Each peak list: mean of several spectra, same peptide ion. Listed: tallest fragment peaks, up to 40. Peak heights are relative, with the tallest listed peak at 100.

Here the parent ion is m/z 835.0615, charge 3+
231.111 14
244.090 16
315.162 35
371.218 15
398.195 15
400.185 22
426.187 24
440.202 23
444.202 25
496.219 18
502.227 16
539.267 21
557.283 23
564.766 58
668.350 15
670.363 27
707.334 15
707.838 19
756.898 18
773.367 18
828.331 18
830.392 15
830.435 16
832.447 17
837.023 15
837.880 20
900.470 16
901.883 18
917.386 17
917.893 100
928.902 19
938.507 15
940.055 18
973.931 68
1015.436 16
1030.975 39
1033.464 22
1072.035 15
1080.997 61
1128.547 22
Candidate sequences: {"DAGVTILC[Carbamidomethyl]EMGLDPGIDHLMSMK": "good, 90%"}
PTMs: carbamidomethylation on C8
Chemical formula: C105H175N27O35S4
Theoretical neutral mass: 2502.1627 Da
Share of listed intensity explained: 45%
Cleavages seen: 9 of 22
Order not shown by the fragments: D1-G3, E9-M10, G11-D13, P14-L19, M20-K23
Fragment annotation:
496.219  y4+
1128.547  y10+
564.766  y10++
707.334  y13++
917.386  y16++
973.931  y17++
1080.997  y19++
244.090  b3+
444.202  b5+
557.283  b6+
670.363  b7+
830.392  b8+
426.187  b5-H2O+
539.267  b6-H2O+
371.218  internal GVTI
707.838  y13++ iso1

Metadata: Species: Zea mays. The experiment used CID for fragmentation.